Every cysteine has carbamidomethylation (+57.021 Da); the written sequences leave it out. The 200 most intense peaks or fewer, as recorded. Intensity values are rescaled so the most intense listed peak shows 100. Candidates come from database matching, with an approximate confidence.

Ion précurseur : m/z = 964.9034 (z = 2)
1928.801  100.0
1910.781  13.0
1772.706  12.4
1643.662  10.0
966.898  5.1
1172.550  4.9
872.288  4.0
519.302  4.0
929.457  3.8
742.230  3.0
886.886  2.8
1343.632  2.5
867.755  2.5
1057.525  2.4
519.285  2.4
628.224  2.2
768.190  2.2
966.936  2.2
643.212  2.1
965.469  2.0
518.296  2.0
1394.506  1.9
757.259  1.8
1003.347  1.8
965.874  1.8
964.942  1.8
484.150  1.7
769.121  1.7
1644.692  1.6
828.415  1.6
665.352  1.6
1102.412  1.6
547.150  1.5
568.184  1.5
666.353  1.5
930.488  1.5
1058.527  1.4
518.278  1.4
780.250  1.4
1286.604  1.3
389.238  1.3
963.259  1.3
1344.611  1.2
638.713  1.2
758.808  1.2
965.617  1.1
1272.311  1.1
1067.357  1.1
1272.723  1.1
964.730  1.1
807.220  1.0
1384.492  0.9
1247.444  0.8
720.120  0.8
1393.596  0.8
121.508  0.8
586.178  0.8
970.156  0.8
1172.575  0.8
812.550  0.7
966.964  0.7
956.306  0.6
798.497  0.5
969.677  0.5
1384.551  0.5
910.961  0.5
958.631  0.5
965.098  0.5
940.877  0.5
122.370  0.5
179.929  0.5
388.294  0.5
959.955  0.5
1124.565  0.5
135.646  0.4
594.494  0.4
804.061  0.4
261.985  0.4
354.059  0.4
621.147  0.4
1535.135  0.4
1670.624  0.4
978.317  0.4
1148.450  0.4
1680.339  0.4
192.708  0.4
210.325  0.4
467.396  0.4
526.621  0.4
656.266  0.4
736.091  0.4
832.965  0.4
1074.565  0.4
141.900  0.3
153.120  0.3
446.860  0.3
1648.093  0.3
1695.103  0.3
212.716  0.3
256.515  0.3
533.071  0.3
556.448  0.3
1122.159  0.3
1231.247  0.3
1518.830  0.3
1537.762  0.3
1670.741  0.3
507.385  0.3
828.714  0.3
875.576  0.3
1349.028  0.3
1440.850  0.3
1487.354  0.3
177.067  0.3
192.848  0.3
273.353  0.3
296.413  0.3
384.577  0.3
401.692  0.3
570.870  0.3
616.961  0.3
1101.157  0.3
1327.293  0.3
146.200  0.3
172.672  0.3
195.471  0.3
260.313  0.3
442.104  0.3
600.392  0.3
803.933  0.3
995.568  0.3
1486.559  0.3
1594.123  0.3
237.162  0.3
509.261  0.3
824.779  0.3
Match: GVEGY[Phospho]GNDQTYFEEIK
Posterior probability: 99%
Modifications: phosphorylation on Y5 | Calculated mass: 1927.7877 Da | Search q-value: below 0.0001 | Protein match: Transcription elongation factor SPT6 (SUPT6H, Q7KZ85) | Taxon: Homo sapiens | Precursor neutral mass: 1927.792 Da
Peak assignments:
| m/z | ion |
|---|---|
| 1928.801 | precursor |
| 1772.706 | y14 |
| 1643.662 | y13 |
| 1172.550 | y9 |
| 872.288 | b8 |
| 929.457 | y7 |
| 1343.632 | y11 |
| 1057.525 | y8 |
| 643.212 | b6 |
| 1394.506 | b12-NH3 |
| 757.259 | b7 |
| 828.415 | y6 |
| 665.352 | y5 |
| 568.184 | b5-H2O |
| 1058.527 | y8 isotope |
| 518.278 | y4 |
| 1286.604 | y10 |
| 389.238 | y3 |
| 1247.444 | b11-NH3 |

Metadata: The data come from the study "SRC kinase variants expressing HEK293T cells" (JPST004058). The sample is from Homo sapiens. Experimental condition: strain: HEK293T; material: cell lysate; extract: TiO2 phosphopeptide enrichment. The digesting enzyme was trypsin.